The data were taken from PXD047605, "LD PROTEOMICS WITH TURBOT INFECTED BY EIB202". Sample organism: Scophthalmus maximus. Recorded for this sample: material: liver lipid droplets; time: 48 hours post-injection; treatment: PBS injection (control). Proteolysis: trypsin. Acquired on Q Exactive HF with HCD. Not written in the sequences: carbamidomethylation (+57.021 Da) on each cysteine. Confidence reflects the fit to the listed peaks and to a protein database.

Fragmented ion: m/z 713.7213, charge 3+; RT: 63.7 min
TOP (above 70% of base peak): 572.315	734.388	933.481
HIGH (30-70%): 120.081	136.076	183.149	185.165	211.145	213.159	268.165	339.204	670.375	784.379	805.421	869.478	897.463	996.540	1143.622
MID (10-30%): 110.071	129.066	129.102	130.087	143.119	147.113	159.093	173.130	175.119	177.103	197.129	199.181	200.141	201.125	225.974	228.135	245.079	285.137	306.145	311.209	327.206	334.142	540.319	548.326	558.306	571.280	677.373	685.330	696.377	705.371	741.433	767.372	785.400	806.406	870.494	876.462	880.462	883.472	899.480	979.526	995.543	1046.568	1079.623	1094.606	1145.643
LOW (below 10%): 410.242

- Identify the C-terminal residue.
  R = arginine.

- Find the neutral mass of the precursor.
  Using (m/z − 1.00728) × 3, the mass is 2138.142 Da.

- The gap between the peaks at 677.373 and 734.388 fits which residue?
  The observed gap, 57.015, agrees with the residue mass of glycine (G), 57.021.

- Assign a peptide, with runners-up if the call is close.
  IVNPSSGELVPLGAAGEIM[+15.9949]IR 99%

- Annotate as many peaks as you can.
  y1 +R at 175.119 | y4 +IM[+15.9949]I at 548.326 | y5 +E at 677.373 | y6 +G at 734.388 | y7 +A at 805.421 | y8 +A at 876.462 | y9 +G at 933.481 | y10 +L at 1046.568 | y11 +P at 1143.622 | y11^2 at 572.315 | b2 +IV at 213.159 | b3 +N at 327.206 | b8 at 784.379 | b9 +L at 897.463 | b10 +V at 996.540 | y11-64 at 1079.623 | y11-64^2 at 540.319 | b8-17 at 767.372 | b10-17 at 979.526 | a2 at 185.165 | a9 at 869.478 | internal GA at 129.066 | internal PL-28 at 183.149 | internal VP at 197.129 | internal PL at 211.145 | internal PLG at 268.165 | internal PLGA at 339.204 | internal PLGAA at 410.242

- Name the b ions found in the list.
  b2, b3, b8, b9 and b10.

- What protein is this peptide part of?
  Medium-chain acyl-CoA ligase ACSF2, mitochondrial (SMAX5B_020521, A0A2U9CNF9), residues 1098 to 1118; number of other genes with the same peptide: 2.

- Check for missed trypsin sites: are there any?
  None.

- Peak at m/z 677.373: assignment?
  m/z 677.373 is labelled y5, which refers to the last 5 residues (EIMIR), charge 1+.